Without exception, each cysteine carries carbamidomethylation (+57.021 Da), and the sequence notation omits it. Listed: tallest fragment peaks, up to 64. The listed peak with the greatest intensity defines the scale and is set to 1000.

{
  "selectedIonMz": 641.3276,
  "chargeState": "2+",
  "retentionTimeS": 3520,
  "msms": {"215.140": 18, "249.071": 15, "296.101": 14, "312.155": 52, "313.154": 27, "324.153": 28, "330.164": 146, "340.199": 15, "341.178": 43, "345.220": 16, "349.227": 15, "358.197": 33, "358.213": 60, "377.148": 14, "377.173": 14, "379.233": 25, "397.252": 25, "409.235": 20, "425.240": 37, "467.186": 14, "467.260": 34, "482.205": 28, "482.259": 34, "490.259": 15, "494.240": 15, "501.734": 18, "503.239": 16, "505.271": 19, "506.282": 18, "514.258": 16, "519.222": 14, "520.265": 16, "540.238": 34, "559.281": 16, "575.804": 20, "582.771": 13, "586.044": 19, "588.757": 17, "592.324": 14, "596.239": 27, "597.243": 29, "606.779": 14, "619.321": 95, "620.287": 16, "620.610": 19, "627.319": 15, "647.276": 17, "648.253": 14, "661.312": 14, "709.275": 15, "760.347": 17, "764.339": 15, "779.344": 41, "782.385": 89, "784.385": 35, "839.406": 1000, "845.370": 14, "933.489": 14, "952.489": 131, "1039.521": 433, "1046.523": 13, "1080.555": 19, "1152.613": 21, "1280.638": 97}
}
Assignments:
y7: 839.406
y9: 1039.521
b3: 330.164
y8: 952.489
y5: 619.321
y6: 782.385
y3: 358.213
b3-H2O: 312.155
y3-NH3: 341.178
b4-H2O: 425.240
b5-H2O: 482.259
GYNF internal: 482.205
y10: 1152.613
a2: 215.140
b7-NH3: 760.347
y9(2+): 520.265
y3-H2O: 340.199
Leading candidate: EISIGYNFNPK [very high]
Modifications: none | Calculated monoisotopic mass: 1280.6401 Da | Error: +0.4 ppm | From protein: TonB-linked outer membrane protein, SusC/RagA family (SAMN05444388_10228, A0A1M5IBV6) | Protein positions: 940-950 | Organism: Flavobacterium johnsoniae | Neutral mass: 1280.641 Da | Order not shown by the fragments: N7-F8, N9-K11

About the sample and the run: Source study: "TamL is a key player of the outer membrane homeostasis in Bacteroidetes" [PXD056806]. Sample origin: Flavobacterium johnsoniae. Conditions of this sample: medium: CYE medium. Digestion of the proteins employed trypsin. Spectra were acquired on timsTOF Pro.